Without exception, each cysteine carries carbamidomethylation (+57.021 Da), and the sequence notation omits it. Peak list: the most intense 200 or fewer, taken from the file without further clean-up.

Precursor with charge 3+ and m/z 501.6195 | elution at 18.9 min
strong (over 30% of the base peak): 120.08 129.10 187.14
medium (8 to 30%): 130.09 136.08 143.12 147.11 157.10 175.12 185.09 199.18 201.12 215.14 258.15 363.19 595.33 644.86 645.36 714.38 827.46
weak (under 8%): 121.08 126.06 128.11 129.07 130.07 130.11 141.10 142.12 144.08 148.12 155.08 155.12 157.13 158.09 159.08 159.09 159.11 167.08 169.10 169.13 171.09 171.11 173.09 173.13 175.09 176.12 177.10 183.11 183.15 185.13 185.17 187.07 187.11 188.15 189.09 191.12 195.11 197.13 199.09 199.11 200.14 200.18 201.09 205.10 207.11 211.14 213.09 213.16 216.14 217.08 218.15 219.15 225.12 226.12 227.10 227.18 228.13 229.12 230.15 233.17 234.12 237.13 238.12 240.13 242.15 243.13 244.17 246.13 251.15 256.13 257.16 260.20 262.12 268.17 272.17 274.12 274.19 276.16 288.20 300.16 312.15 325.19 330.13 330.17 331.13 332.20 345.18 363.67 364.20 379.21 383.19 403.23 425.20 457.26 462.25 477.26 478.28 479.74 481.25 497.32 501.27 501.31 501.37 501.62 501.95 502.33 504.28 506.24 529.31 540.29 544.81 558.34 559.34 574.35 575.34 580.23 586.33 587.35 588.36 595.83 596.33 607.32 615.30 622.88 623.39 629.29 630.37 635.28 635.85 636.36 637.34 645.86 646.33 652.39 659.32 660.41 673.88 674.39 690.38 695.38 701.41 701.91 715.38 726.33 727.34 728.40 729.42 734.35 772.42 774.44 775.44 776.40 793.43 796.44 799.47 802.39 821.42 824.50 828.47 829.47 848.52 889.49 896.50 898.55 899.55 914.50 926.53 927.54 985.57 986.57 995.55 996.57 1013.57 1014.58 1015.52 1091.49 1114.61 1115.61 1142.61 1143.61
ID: TLVTLREDLVSEK (99%)
Molecular formula: C65H115N17O23 | Monoisotopic mass: 1501.8352 Da | Matched intensity: 38% | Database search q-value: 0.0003 | Protein match: Girdin (CCDC88A, Q3V6T2) | Taxon: Homo sapiens | Neutral mass: 1501.837 Da | Order not fixed by the main ion series: T1-L2, T4-D8
What each peak is: 187.14 a2, 129.10 y1-18, 147.11 y1, 215.14 b2, 130.09 y1-17, 644.86 y11(2+), 363.19 y3, 595.33 y10(2+), 258.15 y2-18, 645.36 y11(2+) 13C, 188.15 a2 13C, 595.83 y10(2+) 13C, 276.16 y2, 197.13 b2-18, 501.62 prec(3+), 501.95 prec(3+) 13C, 645.86 y11(2+) 13C2, 173.09 y3-18(2+), 575.34 y5, 130.11 y1-18 13C, 462.25 y4, 635.85 y11-18(2+), 479.74 y8-17(2+), 216.14 b2 13C, 636.36 y11-18(2+) 13C, 148.12 y1 13C, 345.18 y3-18, 596.33 y10(2+) 13C2

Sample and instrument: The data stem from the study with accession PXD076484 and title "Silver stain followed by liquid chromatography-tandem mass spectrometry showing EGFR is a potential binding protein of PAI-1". The material is from Homo sapiens. Recorded for this sample: strain: Panc-1; material: pancreatic ductal adenocarcinoma cells; treatment: pull-down with bait Flag-PAI-1; extract: anti-Flag immunoprecipitate. Digestion was done with trypsin. Fragment spectra were generated by HCD and measured on Q Exactive Plus.